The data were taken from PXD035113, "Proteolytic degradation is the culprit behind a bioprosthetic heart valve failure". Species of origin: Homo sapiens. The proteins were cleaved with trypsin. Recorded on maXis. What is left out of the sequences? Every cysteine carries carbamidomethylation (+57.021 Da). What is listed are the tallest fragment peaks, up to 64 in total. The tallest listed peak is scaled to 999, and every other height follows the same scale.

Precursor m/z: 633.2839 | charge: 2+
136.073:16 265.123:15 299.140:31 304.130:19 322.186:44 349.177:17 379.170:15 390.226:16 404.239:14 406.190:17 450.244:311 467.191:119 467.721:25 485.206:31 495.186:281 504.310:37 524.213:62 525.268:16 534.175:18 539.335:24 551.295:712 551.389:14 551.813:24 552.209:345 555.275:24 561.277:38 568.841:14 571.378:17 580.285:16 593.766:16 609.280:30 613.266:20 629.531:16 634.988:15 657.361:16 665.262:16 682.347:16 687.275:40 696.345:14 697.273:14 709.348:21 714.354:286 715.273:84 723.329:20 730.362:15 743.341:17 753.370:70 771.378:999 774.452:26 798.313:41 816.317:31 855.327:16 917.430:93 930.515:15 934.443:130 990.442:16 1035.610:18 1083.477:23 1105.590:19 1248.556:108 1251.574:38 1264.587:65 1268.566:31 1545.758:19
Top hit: (pyro)-EGYYGYTGAFR [0.75]
Peak identities:
136.073 16 imm. Y
265.123 15 n/a
299.140 31 n/a
304.130 19 a3
322.186 44 y2
349.177 17 n/a
379.170 15 n/a
390.226 16 n/a
404.239 14 n/a
406.190 17 n/a
450.244 311 y4
467.191 119 a4
467.721 25 y8++
485.206 31 n/a
495.186 281 b4
504.310 37 n/a
524.213 62 a5
525.268 16 n/a
534.175 18 n/a
539.335 24 n/a
551.295 712 y5
551.389 14 n/a
551.813 24 n/a
552.209 345 b5
555.275 24 n/a
561.277 38 n/a
568.841 14 n/a
571.378 17 n/a
580.285 16 n/a
593.766 16 n/a
609.280 30 n/a
613.266 20 n/a
629.531 16 n/a
634.988 15 n/a
657.361 16 n/a
665.262 16 n/a
682.347 16 n/a
687.275 40 a6
696.345 14 y6-H2O
697.273 14 n/a
709.348 21 n/a
714.354 286 y6
715.273 84 b6
723.329 20 n/a
730.362 15 n/a
743.341 17 n/a
753.370 70 y7-H2O
771.378 999 y7
774.452 26 n/a
798.313 41 b7-H2O
816.317 31 b7
855.327 16 b8-H2O
917.430 93 n/a
930.515 15 n/a
934.443 130 y8
990.442 16 n/a
1035.610 18 n/a
1083.477 23 n/a
1105.590 19 n/a
1248.556 108 n/a
1251.574 38 n/a
1264.587 65 n/a
1268.566 31 n/a
1545.758 19 n/a